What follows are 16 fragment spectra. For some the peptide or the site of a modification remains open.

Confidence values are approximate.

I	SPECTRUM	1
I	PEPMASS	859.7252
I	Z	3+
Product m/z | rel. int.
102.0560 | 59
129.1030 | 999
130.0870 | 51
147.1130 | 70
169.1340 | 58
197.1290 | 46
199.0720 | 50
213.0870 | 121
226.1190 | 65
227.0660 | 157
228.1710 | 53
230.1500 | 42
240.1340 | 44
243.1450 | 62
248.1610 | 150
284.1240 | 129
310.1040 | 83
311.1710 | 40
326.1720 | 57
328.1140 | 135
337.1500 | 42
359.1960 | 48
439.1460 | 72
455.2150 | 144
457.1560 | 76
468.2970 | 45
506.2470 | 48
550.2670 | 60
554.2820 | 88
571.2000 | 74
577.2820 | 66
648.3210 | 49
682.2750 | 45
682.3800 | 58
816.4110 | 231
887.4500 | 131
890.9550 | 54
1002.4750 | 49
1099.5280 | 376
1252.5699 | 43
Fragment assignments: 102.0560 (imm. E); 129.1030 (y1-H2O); 130.0870 (y1-NH3); 147.1130 (y1); 169.1340 (internal-PV-CO); 197.1290 (internal-PV); 213.0870 (internal-PD); 227.0660 (b2-H3PO4); 228.1710 (internal-VK); 230.1500 (y2-H2O); 240.1340 (internal-APA); 243.1450 (internal-NK); 248.1610 (y2); 284.1240 (internal-PDA); 311.1710 (internal-APAA); 326.1720 (internal-PVE); 328.1140 (b3-H3PO4); 359.1960 (y3-H2O); 455.2150 (internal-PVEE); 457.1560 (b4-H3PO4); 506.2470 (y4); 550.2670 (y11++); 554.2820 (internal-PVEEV); 571.2000 (b5-H3PO4); 577.2820 (y5); 648.3210 (y6); 682.3800 (internal-PVEEVK); 816.4110 (y8); 887.4500 (y9); 890.9550 (y17++); 1002.4750 (y10); 1099.5280 (y11); 1252.5699 (b11-H3PO4)
Call: (ac)-S(ph)DTENKPVEEVKPDAPAAAEETK
How sure: toss-up, 50%
Other possibilities: (ac)-SDT(ph)ENKPVEEVKPDAPAAAEETK - toss-up, 45%
Species: Neurospora crassa

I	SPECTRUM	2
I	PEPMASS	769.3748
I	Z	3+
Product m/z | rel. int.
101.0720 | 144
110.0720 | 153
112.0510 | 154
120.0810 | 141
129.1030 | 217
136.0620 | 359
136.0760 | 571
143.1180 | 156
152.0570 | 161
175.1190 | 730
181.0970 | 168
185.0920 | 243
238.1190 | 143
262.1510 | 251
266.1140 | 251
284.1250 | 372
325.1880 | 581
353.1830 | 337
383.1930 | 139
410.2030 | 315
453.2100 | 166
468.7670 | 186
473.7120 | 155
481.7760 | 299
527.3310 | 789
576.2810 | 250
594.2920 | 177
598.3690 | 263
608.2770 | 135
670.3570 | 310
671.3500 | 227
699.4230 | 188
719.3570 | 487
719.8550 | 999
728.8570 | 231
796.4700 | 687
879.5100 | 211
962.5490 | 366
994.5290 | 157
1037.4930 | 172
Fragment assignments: 101.0720 (imm. Q); 175.1190 (y1); 325.1880 (a4); 353.1830 (b4); 410.2030 (b5); 527.3310 (y5); 594.2920 (b7-H2O); 598.3690 (y6); 699.4230 (y7); 796.4700 (y8); 879.5100 (y9-H3PO4)
Call: (pyro)-QAGLGTTASNTSGVTT(ph)PTAPAAIR
How sure: likely, 80%

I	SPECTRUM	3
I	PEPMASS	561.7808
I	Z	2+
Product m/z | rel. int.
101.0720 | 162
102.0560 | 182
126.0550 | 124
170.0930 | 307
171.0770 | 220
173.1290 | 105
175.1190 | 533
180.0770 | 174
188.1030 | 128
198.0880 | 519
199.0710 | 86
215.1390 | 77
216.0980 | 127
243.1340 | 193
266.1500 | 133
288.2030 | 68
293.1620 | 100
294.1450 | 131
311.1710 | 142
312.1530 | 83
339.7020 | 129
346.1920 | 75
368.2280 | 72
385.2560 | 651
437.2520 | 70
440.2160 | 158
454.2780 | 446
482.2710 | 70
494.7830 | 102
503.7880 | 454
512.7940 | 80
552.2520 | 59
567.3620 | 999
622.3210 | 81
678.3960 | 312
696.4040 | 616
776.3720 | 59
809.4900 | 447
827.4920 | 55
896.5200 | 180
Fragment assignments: 101.0720 (a1); 102.0560 (imm. E); 175.1190 (y1); 188.1030 (a2); 198.0880 (b2-H2O); 199.0710 (b2-NH3); 215.1390 (internal-LE-CO); 216.0980 (b2); 243.1340 (internal-LE); 288.2030 (y2); 311.1710 (b3-H2O); 312.1530 (b3-NH3); 368.2280 (y3-NH3); 385.2560 (y3); 440.2160 (b4-H2O); 454.2780 (y4-H3PO4); 512.7940 (prec-H3PO4++); 552.2520 (y4); 567.3620 (y5-H3PO4); 696.4040 (y6-H3PO4); 776.3720 (y6-H2O); 809.4900 (y7-H3PO4); 896.5200 (y8-H3PO4)
Call: QSLELS(ph)PIR
How sure: near certain, 99%
Modified residues: phosphorylation on S6
Share of listed intensity explained: 70%
Cleavages seen: 5 of 8
Species: Neurospora crassa

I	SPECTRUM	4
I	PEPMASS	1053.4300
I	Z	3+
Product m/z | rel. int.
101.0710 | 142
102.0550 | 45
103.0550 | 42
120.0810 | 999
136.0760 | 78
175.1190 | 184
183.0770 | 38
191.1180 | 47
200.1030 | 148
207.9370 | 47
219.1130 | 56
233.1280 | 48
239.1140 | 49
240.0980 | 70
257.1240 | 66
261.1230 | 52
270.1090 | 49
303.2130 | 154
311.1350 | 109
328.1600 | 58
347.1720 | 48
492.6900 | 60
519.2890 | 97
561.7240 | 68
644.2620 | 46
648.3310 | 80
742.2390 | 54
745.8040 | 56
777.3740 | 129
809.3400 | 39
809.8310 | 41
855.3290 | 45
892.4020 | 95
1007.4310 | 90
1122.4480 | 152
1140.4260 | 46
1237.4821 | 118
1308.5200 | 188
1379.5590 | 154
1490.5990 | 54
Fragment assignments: 101.0710 (imm. Q); 102.0550 (imm. E); 120.0810 (imm. F); 136.0760 (imm. Y); 175.1190 (y1); 191.1180 (internal-FA-CO); 200.1030 (internal-AQ); 219.1130 (internal-FA); 233.1280 (a2); 257.1240 (internal-QQ); 261.1230 (b2); 303.2130 (y2); 328.1600 (internal-AQQ); 347.1720 (internal-FAQ); 519.2890 (y4); 644.2620 (b6-H3PO4); 648.3310 (y5); 742.2390 (b6); 745.8040 (y13-NH3++); 777.3740 (y6); 809.3400 (y14-H2O++); 809.8310 (y14-NH3++); 855.3290 (b7); 892.4020 (y7); 1007.4310 (y8); 1122.4480 (y9); 1140.4260 (b10-H2O); 1237.4821 (y10); 1308.5200 (y11); 1379.5590 (y12); 1490.5990 (y13-NH3)
Call: YPS(ph)AENLESSFFAQQAADDDDEESEKR
How sure: very likely, 95%
Modified residues: phosphorylation on S3
Share of listed intensity explained: 87%
Cleavages seen: 14 of 26
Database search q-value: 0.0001
Species: Neurospora crassa

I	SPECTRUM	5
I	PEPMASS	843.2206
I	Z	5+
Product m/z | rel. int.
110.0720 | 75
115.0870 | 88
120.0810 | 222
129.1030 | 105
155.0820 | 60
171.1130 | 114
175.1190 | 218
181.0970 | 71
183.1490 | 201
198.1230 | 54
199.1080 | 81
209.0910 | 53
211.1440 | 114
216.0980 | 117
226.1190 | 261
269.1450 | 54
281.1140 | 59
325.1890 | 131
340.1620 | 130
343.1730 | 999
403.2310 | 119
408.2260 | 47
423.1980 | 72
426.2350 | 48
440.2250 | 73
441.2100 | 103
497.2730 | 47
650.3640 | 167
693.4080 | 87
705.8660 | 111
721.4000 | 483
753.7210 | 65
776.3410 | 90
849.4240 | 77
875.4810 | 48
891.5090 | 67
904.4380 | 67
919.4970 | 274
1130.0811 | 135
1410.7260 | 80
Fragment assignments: 110.0720 (imm. H); 155.0820 (internal-PG); 171.1130 (internal-VA); 175.1190 (y1); 181.0970 (internal-PT-H2O); 183.1490 (internal-PI-CO); 198.1230 (internal-PQ-CO); 199.1080 (internal-PT); 211.1440 (internal-PI); 216.0980 (internal-NT); 226.1190 (internal-PQ); 269.1450 (b5++); 325.1890 (internal-PLN); 340.1620 (internal-PQN); 343.1730 (b3); 403.2310 (y3); 423.1980 (b4-NH3); 426.2350 (internal-NTPL); 440.2250 (b4); 441.2100 (internal-TPQN); 497.2730 (internal-PLNTA); 650.3640 (b6); 693.4080 (a7); 705.8660 (y13-H3PO4++); 721.4000 (b7); 776.3410 (y6); 891.5090 (a9); 904.4380 (y7); 919.4970 (b9); 1130.0811 (y21-H3PO4++); 1410.7260 (y13-H3PO4)
Call: RADPPIAPTPQNTPLNTAPISSHAQQPGVAS(ph)IKEEDLDR
How sure: very likely, 90%
Modified residues: phosphorylation on S31
Share of listed intensity explained: 86%
Cleavages seen: 10 of 38
Species: Neurospora crassa

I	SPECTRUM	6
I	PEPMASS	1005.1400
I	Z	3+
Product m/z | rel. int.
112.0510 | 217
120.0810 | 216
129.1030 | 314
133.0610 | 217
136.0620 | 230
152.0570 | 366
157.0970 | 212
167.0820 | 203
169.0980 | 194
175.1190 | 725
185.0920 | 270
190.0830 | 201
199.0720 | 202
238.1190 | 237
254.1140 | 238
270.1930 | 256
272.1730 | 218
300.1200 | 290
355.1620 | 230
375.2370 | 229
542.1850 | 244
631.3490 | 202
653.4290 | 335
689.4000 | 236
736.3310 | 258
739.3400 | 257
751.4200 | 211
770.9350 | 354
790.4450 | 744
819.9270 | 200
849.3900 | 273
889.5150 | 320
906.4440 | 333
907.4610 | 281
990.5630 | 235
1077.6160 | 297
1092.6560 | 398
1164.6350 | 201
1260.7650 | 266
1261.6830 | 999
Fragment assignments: 175.1190 (y1); 270.1930 (b2); 375.2370 (y3); 631.3490 (y12++); 689.4000 (y6); 736.3310 (b6); 751.4200 (b7-H3PO4); 790.4450 (y7); 849.3900 (b7); 889.5150 (y8); 990.5630 (y9); 1077.6160 (y10); 1164.6350 (y11); 1261.6830 (y12)
Call: RLS(ph)ANNINNSSNGGSDAPSSTVTSNITVR
How sure: very likely, 85%
Modified residues: phosphorylation on S3
Share of listed intensity explained: 44%
Cleavages seen: 12 of 28
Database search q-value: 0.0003
Species: Neurospora crassa

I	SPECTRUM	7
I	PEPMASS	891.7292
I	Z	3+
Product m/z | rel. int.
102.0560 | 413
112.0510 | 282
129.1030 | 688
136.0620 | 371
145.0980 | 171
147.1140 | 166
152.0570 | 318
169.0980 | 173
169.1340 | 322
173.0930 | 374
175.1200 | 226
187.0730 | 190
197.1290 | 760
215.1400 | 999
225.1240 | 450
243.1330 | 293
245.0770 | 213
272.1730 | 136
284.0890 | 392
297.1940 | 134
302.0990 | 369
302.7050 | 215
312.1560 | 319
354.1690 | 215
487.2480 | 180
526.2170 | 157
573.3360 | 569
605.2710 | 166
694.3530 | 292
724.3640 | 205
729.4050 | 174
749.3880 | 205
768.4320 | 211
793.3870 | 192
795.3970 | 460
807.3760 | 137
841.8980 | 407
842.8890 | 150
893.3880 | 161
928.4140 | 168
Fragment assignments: 102.0560 (a1); 129.1030 (y1-H2O); 147.1140 (y1); 215.1400 (a2); 225.1240 (b2-H2O); 243.1330 (b2); 284.0890 (internal-EGD-H2O); 302.0990 (internal-EGD); 312.1560 (internal-PVD); 354.1690 (b3-H2O); 526.2170 (b5-H2O); 573.3360 (y5); 807.3760 (y15++); 928.4140 (y8)
Call: ELEGDEAGTGTPVDTSSVTSS(ph)PSNKK
How sure: toss-up, 40%
Other possibilities: ELEGDEAGTGTPVDTSSVT(ph)SSPSNKK - long shot, 10%; ELEGDEAGTGTPVDTSSVTS(ph)SPSNKK - long shot, 5%

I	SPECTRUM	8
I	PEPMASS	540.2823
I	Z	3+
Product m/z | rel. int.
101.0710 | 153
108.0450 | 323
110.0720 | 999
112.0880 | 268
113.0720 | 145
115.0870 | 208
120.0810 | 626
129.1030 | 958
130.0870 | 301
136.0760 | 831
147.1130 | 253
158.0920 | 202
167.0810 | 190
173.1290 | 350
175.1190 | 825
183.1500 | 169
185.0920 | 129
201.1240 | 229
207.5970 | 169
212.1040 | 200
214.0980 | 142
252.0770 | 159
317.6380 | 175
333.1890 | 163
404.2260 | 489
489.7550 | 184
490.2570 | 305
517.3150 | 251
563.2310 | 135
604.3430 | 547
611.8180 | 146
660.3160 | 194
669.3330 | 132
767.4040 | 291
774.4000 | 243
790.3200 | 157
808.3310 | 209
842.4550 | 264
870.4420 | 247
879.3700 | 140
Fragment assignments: 112.0880 (imm. R-NH3); 136.0760 (imm. Y); 158.0920 (y1-NH3); 175.1190 (y1); 333.1890 (y3); 404.2260 (y4); 517.3150 (y5); 604.3430 (y6); 767.4040 (y7)
Call: RKSIS(ph)SIYSLASAR
How sure: long shot, 30%
Other possibilities: RKSISS(ph)IYSLASAR - long shot, 30%; RKS(ph)ISSIYSLASAR - long shot, 25%
Species: Neurospora crassa

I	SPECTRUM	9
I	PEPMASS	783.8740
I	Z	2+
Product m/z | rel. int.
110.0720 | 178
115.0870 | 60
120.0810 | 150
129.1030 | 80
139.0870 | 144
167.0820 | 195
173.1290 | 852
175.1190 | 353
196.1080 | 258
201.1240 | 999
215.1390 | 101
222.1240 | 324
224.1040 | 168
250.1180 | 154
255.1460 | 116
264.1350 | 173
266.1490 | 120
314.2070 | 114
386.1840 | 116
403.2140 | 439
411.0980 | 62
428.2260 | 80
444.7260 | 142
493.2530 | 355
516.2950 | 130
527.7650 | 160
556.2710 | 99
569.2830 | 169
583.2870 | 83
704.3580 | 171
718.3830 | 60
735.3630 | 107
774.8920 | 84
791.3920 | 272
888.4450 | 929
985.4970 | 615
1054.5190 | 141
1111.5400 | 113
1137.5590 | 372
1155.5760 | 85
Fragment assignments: 173.1290 (a2); 175.1190 (y1); 201.1240 (b2); 215.1390 (internal-LT); 314.2070 (b3); 386.1840 (y3-NH3); 403.2140 (y3); 444.7260 (y8++); 493.2530 (y9++); 516.2950 (y4); 527.7650 (y10-H3PO4++); 704.3580 (y6); 791.3920 (y7); 888.4450 (y8); 985.4970 (y9); 1054.5190 (y10-H3PO4); 1155.5760 (y11-H3PO4)
Call: SLLTS(ph)PPSGMLPMR
How sure: near certain, 98%
Modified residues: phosphorylation on S5
Share of listed intensity explained: 64%
Cleavages seen: 9 of 13
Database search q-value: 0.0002
Species: Neurospora crassa

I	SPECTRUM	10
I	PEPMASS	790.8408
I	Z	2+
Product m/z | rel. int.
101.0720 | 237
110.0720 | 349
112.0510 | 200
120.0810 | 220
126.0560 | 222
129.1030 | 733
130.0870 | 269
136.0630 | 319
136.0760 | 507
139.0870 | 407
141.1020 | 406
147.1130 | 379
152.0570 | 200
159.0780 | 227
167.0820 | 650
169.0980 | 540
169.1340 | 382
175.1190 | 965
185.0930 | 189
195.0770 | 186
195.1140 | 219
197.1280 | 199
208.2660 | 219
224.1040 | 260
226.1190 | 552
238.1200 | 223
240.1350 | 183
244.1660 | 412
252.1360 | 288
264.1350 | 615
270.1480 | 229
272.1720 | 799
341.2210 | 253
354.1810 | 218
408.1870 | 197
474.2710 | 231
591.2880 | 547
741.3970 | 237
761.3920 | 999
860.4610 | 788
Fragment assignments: 169.0980 (b2-H3PO4); 175.1190 (y1); 270.1480 (b3-H3PO4); 591.2880 (y6); 761.3920 (y8); 860.4610 (y9)
Call: S(ph)VTS(ph)SVVGLSNGSAR
How sure: toss-up, 40%
Other possibilities: S(ph)VTSS(ph)VVGLSNGSAR - long shot, 30%

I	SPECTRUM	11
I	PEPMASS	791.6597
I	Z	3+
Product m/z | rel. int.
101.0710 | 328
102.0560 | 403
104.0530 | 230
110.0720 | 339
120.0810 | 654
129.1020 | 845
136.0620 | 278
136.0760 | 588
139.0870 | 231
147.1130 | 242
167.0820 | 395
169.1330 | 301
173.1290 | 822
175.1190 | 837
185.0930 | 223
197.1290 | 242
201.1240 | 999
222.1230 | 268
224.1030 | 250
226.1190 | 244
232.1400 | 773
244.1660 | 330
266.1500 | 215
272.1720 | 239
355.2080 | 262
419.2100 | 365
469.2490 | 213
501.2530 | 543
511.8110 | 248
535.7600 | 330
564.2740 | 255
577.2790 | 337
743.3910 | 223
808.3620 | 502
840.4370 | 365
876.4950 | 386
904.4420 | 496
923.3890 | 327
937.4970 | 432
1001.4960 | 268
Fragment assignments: 101.0710 (imm. Q); 102.0560 (imm. E); 104.0530 (imm. M); 120.0810 (imm. F); 136.0760 (imm. Y); 175.1190 (y1); 232.1400 (y2); 808.3620 (y7); 923.3890 (y8)
Call: YGNDADAENAIANMDGQEFDGR
How sure: toss-up, 60%

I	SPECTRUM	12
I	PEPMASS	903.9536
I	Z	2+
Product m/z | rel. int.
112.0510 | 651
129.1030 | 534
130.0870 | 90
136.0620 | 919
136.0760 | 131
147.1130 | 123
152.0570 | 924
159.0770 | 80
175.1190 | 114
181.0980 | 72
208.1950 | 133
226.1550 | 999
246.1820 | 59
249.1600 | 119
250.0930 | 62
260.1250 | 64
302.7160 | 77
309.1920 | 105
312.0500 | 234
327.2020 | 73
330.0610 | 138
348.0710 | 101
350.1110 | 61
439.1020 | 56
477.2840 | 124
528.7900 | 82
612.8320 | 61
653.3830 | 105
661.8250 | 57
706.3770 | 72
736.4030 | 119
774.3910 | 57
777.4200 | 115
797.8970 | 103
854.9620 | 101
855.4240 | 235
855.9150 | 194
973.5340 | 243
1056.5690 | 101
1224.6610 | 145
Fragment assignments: 129.1030 (y1-H2O); 130.0870 (y1-NH3); 147.1130 (y1); 159.0770 (b2); 246.1820 (y2); 260.1250 (b3); 309.1920 (internal-TPK-H2O); 327.2020 (internal-TPK); 350.1110 (internal-PAT(ph)); 528.7900 (y11-H3PO4++); 612.8320 (y13-H3PO4++); 661.8250 (y13++); 706.3770 (y7); 736.4030 (b8-H3PO4); 774.3910 (y15++); 777.4200 (y8); 854.9620 (prec-H3PO4++); 973.5340 (y10); 1056.5690 (y11-H3PO4); 1224.6610 (y13-H3PO4)
Call: TGTPKPAT(ph)PVAGTSTNVK
How sure: near certain, 99%
Modified residues: phosphorylation on T8
Share of listed intensity explained: 30%
Cleavages seen: 8 of 17
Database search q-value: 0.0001
Species: Neurospora crassa

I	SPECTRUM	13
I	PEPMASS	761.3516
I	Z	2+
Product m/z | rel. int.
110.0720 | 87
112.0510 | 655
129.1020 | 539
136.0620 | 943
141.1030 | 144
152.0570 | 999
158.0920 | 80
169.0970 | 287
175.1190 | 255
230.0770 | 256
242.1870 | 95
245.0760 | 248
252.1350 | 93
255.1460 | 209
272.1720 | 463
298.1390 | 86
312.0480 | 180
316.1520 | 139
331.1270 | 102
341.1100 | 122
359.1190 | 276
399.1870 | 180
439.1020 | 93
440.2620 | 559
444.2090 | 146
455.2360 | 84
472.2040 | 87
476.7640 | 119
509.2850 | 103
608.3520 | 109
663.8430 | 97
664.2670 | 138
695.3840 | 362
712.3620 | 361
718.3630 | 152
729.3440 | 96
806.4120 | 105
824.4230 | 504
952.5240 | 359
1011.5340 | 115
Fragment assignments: 141.1030 (internal-PA-CO); 158.0920 (y1-NH3); 169.0970 (internal-PA); 175.1190 (y1); 230.0770 (b3); 242.1870 (internal-LK); 245.0760 (internal-DE); 255.1460 (y2-NH3); 272.1720 (y2); 298.1390 (internal-ESV-H2O); 316.1520 (internal-ESV); 331.1270 (a4); 341.1100 (b4-H2O); 359.1190 (b4); 440.2620 (y4); 444.2090 (a5); 472.2040 (b5); 476.7640 (y9-H3PO4++); 509.2850 (y5-H3PO4); 608.3520 (y6-H3PO4); 695.3840 (y7-H3PO4); 712.3620 (prec-H3PO4++); 729.3440 (b7); 824.4230 (y8-H3PO4); 952.5240 (y9-H3PO4)
Call: GGDELKESVS(ph)PAPR
How sure: very likely, 85%
Other possibilities: GGDELKES(ph)VSPAPR - long shot, 10%
Modified residues: phosphorylation on S10
Share of listed intensity explained: 56%
Cleavages seen: 7 of 13
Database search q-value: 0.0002
Species: Neurospora crassa

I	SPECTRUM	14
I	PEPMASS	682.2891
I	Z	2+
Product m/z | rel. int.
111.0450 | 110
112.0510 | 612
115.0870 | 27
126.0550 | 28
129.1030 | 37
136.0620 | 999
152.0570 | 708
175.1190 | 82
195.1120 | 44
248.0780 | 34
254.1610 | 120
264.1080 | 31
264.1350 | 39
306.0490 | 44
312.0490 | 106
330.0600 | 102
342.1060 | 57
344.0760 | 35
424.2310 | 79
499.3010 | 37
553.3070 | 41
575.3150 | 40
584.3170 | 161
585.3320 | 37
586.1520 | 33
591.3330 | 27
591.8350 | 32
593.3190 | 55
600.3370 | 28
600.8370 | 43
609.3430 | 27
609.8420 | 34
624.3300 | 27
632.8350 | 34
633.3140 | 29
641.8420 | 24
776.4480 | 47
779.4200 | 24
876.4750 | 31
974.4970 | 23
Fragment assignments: 175.1190 (y1); 254.1610 (b2); 424.2310 (b4-H3PO4); 633.3140 (prec-H3PO4++)
Call: RPS(ph)TASIASAS(ph)R
How sure: long shot, 15%
Other possibilities: RPS(ph)TASIAS(ph)ASR - long shot, 15%; RPST(ph)ASIASAS(ph)R - long shot, 10%; RPST(ph)ASIAS(ph)ASR - long shot, 10%

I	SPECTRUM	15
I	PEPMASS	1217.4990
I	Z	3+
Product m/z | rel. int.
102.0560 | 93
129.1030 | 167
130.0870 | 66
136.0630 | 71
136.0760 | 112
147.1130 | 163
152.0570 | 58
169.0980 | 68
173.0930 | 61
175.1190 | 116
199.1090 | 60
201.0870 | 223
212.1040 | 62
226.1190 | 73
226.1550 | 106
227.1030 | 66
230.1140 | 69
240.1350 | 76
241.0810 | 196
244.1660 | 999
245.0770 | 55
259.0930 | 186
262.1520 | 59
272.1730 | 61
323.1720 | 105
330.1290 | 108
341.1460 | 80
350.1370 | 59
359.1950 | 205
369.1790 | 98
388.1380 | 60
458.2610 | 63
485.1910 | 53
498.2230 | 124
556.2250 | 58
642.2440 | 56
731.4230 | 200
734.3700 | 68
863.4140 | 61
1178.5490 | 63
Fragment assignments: 102.0560 (a1); 173.0930 (a2); 175.1190 (y1); 201.0870 (b2); 262.1520 (y2); 734.3700 (y6); 863.4140 (y7); 1178.5490 (y10)
Call: EAAEGSGSPEDVDNDNENENNGDITDVEEETLSR
How sure: toss-up, 60%

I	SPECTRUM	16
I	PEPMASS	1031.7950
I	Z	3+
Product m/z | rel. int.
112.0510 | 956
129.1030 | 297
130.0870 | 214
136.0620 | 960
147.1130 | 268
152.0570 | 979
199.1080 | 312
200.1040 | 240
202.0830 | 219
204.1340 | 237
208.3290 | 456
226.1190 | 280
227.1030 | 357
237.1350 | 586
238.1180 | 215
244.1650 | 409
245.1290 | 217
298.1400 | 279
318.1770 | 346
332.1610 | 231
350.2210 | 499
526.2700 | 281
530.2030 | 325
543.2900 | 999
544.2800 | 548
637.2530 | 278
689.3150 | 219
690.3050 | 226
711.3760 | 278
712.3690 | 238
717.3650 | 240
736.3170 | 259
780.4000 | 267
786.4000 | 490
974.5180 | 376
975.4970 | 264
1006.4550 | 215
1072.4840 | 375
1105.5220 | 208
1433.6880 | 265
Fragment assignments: 129.1030 (y1-H2O); 130.0870 (y1-NH3); 147.1130 (y1); 237.1350 (b2); 350.2210 (b3); 1006.4550 (b10-NH3); 1433.6880 (y15)
Call: VHLVGDSNSNSGSAS(ph)PAPEASSSSATGGIQNK
How sure: long shot, 30%
Other possibilities: VHLVGDSNSNSGS(ph)ASPAPEASSSSATGGIQNK - long shot, 5%

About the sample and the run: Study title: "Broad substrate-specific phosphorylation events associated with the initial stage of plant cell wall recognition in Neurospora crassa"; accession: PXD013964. Sampled organism(s): Neurospora crassa. Cleaved with trypsin. The data come from Q Exactive.